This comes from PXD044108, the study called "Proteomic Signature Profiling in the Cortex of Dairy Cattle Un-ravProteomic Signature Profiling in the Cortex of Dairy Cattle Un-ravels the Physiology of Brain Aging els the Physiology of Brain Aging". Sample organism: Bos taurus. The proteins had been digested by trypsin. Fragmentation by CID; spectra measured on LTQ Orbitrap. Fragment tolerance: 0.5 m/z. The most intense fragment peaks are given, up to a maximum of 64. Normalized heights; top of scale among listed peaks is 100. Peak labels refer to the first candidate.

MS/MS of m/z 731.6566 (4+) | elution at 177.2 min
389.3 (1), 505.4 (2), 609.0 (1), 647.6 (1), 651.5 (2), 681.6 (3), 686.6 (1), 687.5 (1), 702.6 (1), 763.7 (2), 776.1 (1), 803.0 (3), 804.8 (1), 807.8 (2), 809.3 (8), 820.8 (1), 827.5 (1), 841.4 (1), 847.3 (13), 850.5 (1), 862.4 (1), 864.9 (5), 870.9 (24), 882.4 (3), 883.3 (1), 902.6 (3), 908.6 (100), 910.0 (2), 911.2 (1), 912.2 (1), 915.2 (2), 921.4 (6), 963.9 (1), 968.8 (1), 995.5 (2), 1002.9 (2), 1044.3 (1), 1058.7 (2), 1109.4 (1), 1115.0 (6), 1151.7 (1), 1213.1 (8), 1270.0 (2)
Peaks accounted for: 505.4 [y4]; 651.5 [y16³⁺]; 809.3 [y20³⁺]; 870.9 [y22³⁺]; 882.4 [y7]; 883.3 [y7 M+1]; 995.5 [y8]; 1115.0 [y18²⁺]; 1213.1 [y20²⁺]; 1270.0 [y21²⁺]
Proposed sequence: TVIANPVLYLNNHIHDILYTIVQMK picked at isotope +1
Posterior probability: 0.35
Other contenders: TVIANPVLYLN[Deamidated]NHIHDILYTIVQMK (confidence 0.20); TVIANPVLYLNN[Deamidated]HIHDILYTIVQMK (confidence 0.20)